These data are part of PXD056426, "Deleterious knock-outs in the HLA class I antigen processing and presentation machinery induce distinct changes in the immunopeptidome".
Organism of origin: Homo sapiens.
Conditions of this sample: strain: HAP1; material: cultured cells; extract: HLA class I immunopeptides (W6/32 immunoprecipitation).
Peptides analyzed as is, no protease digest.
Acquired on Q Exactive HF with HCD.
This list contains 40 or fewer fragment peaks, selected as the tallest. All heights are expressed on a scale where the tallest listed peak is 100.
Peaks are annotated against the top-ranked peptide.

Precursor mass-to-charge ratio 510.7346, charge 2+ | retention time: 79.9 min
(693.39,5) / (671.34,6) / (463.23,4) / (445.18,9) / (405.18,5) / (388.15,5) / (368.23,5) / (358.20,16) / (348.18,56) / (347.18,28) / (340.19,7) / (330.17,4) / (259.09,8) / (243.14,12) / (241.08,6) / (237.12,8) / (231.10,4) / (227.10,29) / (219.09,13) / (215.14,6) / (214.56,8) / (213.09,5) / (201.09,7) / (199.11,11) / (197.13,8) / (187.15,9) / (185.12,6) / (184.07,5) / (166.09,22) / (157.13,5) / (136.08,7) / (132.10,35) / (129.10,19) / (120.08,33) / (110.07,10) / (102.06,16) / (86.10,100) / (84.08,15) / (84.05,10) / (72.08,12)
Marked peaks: y1 132.10, y3 358.20, b2 259.09, y2-H2O 243.14, y3-H2O 340.19, b2-H2O 241.08, b3-H2O 388.15, b4-H2O 445.18, a1 102.06, a2 231.10, internal EP-CO 199.11, internal AE 201.09, internal EP 227.10, internal EFGA 405.18, E-H2O immonium 84.05, L/I immonium 86.10, F immonium 120.08
Call: EEFGAEPEL
Estimated confidence: good, 90%
Mods: none
Chemical formula: C45H65N9O18
Monoisotopic mass: 1019.4448 Da
Bond coverage: 3 of 8
From protein: Galactokinase (GALK1, P51570)
Protein positions: 22-30
Protein's organism: Homo sapiens